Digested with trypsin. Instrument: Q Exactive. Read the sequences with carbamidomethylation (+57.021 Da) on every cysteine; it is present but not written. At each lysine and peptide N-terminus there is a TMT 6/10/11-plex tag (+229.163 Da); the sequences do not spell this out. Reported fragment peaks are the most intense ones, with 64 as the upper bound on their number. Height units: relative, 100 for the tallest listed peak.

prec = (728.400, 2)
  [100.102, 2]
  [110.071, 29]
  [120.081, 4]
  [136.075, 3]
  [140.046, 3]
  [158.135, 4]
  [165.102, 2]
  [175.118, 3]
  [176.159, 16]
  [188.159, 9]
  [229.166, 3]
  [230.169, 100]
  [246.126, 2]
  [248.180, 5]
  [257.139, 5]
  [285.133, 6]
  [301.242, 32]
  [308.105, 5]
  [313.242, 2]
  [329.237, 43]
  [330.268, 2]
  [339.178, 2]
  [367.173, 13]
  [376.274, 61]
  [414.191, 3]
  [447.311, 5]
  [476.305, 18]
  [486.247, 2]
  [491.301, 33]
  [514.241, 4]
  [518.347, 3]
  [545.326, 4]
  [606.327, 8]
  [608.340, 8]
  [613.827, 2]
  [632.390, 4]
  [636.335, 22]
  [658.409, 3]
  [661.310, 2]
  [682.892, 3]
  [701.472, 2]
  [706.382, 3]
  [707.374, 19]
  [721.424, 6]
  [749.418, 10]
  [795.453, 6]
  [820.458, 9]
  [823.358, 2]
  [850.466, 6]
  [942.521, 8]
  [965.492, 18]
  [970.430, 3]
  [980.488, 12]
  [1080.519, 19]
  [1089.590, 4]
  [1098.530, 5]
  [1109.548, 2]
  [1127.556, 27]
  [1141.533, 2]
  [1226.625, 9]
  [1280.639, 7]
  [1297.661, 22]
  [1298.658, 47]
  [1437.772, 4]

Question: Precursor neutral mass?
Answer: With 1.00728 as the proton mass, (m/z − 1.00728) × 2 = 1454.785 Da.

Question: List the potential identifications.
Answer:
* VFCITDDK [0.99]

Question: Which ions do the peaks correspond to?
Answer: 376.274 [y1] | 491.301 [y2] | 606.327 [y3] | 707.374 [y4] | 820.458 [y5] | 980.488 [y6] | 1127.556 [y7] | 329.237 [b1] | 476.305 [b2] | 636.335 [b3] | 749.418 [b4] | 850.466 [b5] | 965.492 [b6] | 1080.519 [b7] | 1109.548 [y7-H2O] | 301.242 [a1] | 608.340 [a3] | 721.424 [a4] | 308.105 [int(FC)] | 120.081 [imm. F] | 230.169 [tag ion]

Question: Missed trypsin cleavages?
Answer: No site was missed.

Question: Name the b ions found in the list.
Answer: b1, b2, b3, b4, b5, b6 and b7.

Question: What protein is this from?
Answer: ZU5 domain-containing protein (NEMVEDRAFT_v1g92223, A7RSW5), residues 369 to 376; it is shared, with other genes numbering 1.